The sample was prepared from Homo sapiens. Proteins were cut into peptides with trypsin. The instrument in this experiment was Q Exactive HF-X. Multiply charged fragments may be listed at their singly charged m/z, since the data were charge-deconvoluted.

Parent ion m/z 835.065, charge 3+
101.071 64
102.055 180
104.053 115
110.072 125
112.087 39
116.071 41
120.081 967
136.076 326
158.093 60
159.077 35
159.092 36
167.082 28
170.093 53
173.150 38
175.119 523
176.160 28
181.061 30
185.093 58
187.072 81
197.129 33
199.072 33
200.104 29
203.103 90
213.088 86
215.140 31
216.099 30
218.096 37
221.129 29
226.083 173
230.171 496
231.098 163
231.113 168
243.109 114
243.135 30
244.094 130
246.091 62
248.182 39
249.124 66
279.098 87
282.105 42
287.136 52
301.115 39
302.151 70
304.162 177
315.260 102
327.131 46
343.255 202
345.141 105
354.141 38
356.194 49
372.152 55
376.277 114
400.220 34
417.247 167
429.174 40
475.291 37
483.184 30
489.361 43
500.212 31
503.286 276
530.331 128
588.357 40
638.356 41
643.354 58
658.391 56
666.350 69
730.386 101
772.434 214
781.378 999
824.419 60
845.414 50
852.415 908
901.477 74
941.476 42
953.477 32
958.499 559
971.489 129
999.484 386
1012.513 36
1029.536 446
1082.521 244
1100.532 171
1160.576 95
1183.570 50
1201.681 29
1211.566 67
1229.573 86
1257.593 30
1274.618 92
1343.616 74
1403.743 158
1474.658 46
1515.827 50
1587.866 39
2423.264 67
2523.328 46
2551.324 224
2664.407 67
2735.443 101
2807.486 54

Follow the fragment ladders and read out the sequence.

Neutral mass 2502.173 Da (precursor m/z 835.065, 3+).

Series: y; read from: C-terminus; start: water plus a proton (19.018):
y1 175.119: +156.101 = R
y2 304.162: +129.043 = E
y3 417.247: +113.085 = L/I
y4 530.331: +113.084 = L/I
y5 658.391: +128.060 = Q
y6 772.434: +114.043 = N
y7 901.477: +129.043 = E
y8 958.499: +57.022 = G
y9 1029.536: +71.037 = A
y10 1160.576: +131.040 = M
y11 1274.618: +114.042 = N
From the last y ion to the whole peptide (MH+): 1228.56 = a gap (residues unknown)

b series read N-terminus first; origin at a proton (1.007):
b1 343.255: +342.248 = L/I with the terminal +229.16
b2 503.286: +160.031 = C(+57.02)
b3 666.350: +163.064 = Y
b4 781.378: +115.028 = D
b5 852.415: +71.037 = A
b6 999.484: +147.069 = F
b7 1100.532: +101.048 = T
b8 1229.573: +129.041 = E
b9 1343.616: +114.043 = N
b10 1474.658: +131.042 = M

The assignment is [TMT6plex]-LC[Carbamidomethyl]YDAFTENMAGENQLLER, and calculation gives its mass as 2502.172 Da. Note that the steps do not separate L from I.

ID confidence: very high, 99%
Assigned peaks:
mz,ion
101.071,imm. Q
102.055,imm. E
104.053,imm. M
112.087,imm. R-NH3
120.081,imm. F
136.076,imm. Y
158.093,y1-NH3
159.077,int. DA-CO
175.119,y1
187.072,int. DA
203.103,int. TE-CO
213.088,int. TE-H2O
215.140,int. LE-CO
216.099,int. EN-CO
218.096,int. NM-CO
221.129,int. FT-CO
226.083,int. EN-H2O
230.171,intact tag
231.098,int. TE
231.113,int. FT-H2O
243.109,int. NQ
243.135,int. LE
244.094,int. EN
246.091,int. NM
249.124,int. FT
279.098,int. YD
287.136,y2-NH3
301.115,int. GEN
304.162,y2
315.260,a1
327.131,int. TEN-H2O
343.255,b1
345.141,int. TEN
354.141,int. ENQ-H2O
356.194,int. NQL
372.152,int. ENQ
400.220,y3-NH3
417.247,y3
429.174,int. GENQ
475.291,a2
503.286,b2
530.331,y4
638.356,a3
658.391,y5
666.350,b3
772.434,y6
781.378,b4
824.419,a5
852.415,b5
901.477,y7
941.476,y8-NH3
958.499,y8
971.489,a6
999.484,b6
1012.513,y9-NH3
1029.536,y9
1082.521,b7-H2O
1100.532,b7
1160.576,y10
1211.566,b8-H2O
1229.573,b8
1257.593,y11-NH3
1274.618,y11
1343.616,b9
1474.658,b10